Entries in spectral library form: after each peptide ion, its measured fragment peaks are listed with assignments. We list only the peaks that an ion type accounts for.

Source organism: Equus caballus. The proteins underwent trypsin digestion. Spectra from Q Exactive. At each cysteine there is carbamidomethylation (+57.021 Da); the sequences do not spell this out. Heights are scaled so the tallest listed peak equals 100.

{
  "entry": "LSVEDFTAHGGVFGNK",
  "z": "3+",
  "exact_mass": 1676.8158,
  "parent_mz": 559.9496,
  "productMz": [102.06, 110.07, 120.08, 129.10, 130.09, 147.11, 173.13, 183.11, 201.12, 318.18, 465.25, 567.79, 678.36, 689.82, 815.42, 987.50],
  "h": [13, 33, 68, 100, 15, 20, 29, 9, 35, 10, 11, 8, 17, 11, 15, 7],
  "label": ["imm. E", "imm. H", "imm. F", "y1-H2O", "y1-NH3", "y1", "a2", "b2-H2O", "b2", "y3", "y4", "y11 2+", "y7", "y13 2+", "y8", "y10"]
}
Conf.: very high, 99%